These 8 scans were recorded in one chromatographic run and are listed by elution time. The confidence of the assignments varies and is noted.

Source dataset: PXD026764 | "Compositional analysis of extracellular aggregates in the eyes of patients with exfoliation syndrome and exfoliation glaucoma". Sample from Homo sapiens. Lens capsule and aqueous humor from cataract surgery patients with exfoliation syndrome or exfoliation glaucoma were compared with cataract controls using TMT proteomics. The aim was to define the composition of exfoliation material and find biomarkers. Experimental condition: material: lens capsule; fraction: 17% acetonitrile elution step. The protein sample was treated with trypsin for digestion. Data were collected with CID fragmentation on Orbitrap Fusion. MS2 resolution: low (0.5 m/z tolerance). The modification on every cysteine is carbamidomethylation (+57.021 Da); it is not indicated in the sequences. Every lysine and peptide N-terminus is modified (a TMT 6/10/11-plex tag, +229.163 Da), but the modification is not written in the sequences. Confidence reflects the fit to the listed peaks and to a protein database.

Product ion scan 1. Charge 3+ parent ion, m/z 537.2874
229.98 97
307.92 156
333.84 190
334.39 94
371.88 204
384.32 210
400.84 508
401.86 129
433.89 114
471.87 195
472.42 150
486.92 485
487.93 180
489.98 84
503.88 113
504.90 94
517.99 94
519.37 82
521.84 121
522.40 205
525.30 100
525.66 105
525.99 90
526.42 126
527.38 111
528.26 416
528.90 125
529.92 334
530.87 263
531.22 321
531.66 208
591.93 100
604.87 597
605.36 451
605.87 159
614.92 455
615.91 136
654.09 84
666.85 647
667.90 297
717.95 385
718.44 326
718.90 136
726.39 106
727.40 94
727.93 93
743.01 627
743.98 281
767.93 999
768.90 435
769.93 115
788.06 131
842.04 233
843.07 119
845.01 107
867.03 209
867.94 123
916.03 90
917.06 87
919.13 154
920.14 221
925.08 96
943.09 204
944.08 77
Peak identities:
y6^2 384.32
y3 400.84
y3 M+1 401.86
y7^2 433.89
b7^2 471.87
b3 486.92
b3 M+1 487.93
y4 529.92
precursor-H2O^3 531.22
b9^2 604.87
b4 614.92
b4 M+1 615.91
y5 666.85
y5 M+1 667.90
b11^2 717.95
b5 743.01
b5 M+1 743.98
y6 767.93
y6 M+1 768.90
b6 842.04
b6 M+1 843.07
y7 867.03
y7 M+1 867.94
b7 943.09
b7 M+1 944.08
Leading candidate: GSIQQVTHEPER
Assignment confidence: 0.99
Other candidates: nothing close
Formula: C65[13C]4H113N20[15N]O23
Explained intensity: 59%
Protein match: Meteorin-like protein (METRNL, Q641Q3)
Residues whose order the peaks leave open: G1-I3, P10-E11

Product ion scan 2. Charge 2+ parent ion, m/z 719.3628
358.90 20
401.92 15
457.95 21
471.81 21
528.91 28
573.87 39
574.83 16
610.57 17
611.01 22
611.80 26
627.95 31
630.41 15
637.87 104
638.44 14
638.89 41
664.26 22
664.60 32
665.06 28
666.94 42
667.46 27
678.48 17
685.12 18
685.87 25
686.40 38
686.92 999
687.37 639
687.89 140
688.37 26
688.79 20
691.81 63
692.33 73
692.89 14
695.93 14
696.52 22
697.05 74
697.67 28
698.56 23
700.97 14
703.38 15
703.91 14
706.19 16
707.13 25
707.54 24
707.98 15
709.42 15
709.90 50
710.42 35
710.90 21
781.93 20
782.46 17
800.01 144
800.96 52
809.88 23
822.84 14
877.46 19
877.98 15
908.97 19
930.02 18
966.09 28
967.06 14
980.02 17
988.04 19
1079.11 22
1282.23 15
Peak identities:
b1 358.90
b2 457.95
b3 528.91
b4 627.95
y6 637.87
b5-H2O 666.94
b6 800.01
b6 M+1 800.96
y8 809.88
y11 1079.11
Leading candidate: EVAVGDSTGM[+15.9949]AR
Assignment confidence: 0.90
Other candidates: nothing close
Formula: C55[13C]4H101N16[15N]O22S
Explained intensity: 14%
Protein match: Lysyl oxidase homolog 1 (LOXL1, Q08397)
Residues whose order the peaks leave open: G5-D6, S7-R12

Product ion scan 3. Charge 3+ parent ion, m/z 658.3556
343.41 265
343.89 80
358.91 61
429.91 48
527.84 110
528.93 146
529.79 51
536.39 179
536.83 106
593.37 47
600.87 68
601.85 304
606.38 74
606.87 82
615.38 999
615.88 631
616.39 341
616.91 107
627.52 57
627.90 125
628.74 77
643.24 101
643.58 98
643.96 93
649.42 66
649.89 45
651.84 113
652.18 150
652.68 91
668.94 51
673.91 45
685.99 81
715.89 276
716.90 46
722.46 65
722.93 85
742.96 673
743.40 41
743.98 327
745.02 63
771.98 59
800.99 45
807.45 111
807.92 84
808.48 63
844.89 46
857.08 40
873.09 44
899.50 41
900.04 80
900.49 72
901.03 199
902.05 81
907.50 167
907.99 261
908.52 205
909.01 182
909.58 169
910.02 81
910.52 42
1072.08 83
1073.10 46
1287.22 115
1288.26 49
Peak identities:
y4^2 343.41
b1 358.91
b2 429.91
b3 528.93
b3 M+1 529.79
y7^2 536.39
y9^2 615.38
b4 627.90
b10^2 643.96
precursor-H2O^3 652.18
y4 685.99
y11^2 722.93
b5 742.96
y13^2 807.45
b13^2 899.50
b7 901.03
b7 M+1 902.05
y7 1072.08
y7 M+1 1073.10
b10 1287.22
b10 M+1 1288.26
Leading candidate: EAVVDGTPCEPGKR
Assignment confidence: 0.98
Other candidates: nothing close
Formula: C78[13C]8H143N21[15N]2O27S
Explained intensity: 42%
Protein match: Papilin (PAPLN, O95428)
Residues whose order the peaks leave open: G6-T7, P8-E10, P11-K13

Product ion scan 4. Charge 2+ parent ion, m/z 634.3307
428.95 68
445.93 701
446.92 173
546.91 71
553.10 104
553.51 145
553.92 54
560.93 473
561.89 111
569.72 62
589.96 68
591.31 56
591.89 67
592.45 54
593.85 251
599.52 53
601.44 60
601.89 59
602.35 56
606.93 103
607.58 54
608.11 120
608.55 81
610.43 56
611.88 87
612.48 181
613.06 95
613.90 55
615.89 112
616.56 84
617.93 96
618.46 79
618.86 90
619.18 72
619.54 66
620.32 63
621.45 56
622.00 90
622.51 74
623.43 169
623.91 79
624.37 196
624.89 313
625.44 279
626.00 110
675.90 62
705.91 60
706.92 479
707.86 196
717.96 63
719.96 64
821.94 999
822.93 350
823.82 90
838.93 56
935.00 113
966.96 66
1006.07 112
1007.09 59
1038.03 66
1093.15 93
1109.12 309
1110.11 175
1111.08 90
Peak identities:
y4 445.93
y4 M+1 446.92
y5 560.93
y5 M+1 561.89
b3 591.89
precursor-H2O^2 624.89
y6 675.90
b4 706.92
b4 M+1 707.86
b5 821.94
b5 M+1 822.93
y7 838.93
b6 935.00
y8 966.96
b7 1006.07
b7 M+1 1007.09
b8 1093.15
Leading candidate: AQYDDIASR
Assignment confidence: 0.35
Other candidates: nothing close

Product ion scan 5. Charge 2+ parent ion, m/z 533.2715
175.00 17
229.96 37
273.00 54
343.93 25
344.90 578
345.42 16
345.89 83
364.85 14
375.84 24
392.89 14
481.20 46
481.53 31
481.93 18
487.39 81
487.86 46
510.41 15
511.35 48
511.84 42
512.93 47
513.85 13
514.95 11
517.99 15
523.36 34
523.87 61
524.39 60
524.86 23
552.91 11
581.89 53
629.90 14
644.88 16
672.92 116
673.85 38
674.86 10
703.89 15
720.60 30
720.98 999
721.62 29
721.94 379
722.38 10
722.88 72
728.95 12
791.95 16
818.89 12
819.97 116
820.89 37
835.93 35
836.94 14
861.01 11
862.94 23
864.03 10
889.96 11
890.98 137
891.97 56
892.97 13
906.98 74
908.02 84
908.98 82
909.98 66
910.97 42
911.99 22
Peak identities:
b1 344.90
y3-NH3 375.84
b3 512.93
b3 M+1 513.85
b4 672.92
b4 M+1 673.85
y6 720.98
b5 819.97
b5 M+1 820.89
b6 890.98
b6 M+1 891.97
Leading candidate: DPACFAR
Assignment confidence: 0.80
Other candidates: nothing close

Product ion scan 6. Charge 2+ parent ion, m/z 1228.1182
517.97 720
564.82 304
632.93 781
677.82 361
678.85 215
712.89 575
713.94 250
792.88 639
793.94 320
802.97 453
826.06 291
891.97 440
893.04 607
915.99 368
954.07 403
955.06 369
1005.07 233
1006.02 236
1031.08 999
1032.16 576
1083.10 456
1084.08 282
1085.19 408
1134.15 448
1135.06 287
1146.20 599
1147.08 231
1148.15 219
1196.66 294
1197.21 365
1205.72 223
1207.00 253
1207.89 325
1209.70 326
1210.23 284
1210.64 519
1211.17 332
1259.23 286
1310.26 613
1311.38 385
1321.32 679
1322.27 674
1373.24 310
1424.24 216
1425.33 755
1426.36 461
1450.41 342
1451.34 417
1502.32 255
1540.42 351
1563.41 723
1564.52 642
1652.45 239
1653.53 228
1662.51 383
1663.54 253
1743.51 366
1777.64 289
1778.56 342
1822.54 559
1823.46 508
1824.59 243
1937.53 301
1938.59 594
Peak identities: no assignments
Leading candidate: none found

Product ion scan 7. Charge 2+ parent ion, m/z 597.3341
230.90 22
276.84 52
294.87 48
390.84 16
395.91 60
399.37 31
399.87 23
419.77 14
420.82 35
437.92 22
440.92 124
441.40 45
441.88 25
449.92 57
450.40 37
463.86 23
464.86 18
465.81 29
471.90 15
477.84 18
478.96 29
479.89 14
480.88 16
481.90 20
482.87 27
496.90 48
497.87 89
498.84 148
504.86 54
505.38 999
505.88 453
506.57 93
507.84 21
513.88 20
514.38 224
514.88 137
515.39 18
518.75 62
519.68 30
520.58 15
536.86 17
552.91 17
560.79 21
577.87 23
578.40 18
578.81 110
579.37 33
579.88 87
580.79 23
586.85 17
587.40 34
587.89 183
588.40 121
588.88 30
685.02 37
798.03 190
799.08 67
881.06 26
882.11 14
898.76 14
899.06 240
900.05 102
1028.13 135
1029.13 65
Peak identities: no assignments
Leading candidate: unidentified

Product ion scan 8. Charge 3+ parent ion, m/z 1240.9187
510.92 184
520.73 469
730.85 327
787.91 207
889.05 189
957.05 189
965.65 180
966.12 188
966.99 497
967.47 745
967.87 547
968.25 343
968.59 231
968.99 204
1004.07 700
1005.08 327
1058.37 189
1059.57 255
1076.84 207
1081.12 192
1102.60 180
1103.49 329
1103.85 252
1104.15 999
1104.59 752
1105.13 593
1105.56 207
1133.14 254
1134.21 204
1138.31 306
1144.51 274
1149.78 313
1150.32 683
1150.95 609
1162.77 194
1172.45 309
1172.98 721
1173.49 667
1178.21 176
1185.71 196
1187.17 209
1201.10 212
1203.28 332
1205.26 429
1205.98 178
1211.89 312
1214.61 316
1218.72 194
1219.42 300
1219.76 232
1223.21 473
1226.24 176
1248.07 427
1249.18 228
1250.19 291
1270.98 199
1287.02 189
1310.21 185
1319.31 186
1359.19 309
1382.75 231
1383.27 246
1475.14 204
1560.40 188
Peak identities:
y6 730.85
b6 889.05
y8 957.05
b7 1004.07
b7 M+1 1005.08
b17^2 1081.12
y9 1104.15
b8 1133.14
b8 M+1 1134.21
y10 1203.28
b20-H2O^2 1250.19
y23^2 1359.19
b22^2 1382.75
Leading candidate: LVCSVTDEDGPETHFDELEDVFLLETDNPR
Assignment confidence: 0.90
Other candidates: nothing close
Formula: C158[13C]4H247N38[15N]O59S
Explained intensity: 22%
Protein match: Semaphorin-3C (SEMA3C, Q99985)
Residues whose order the peaks leave open: L1-T6, D9-E17, L18-D20, E25-R30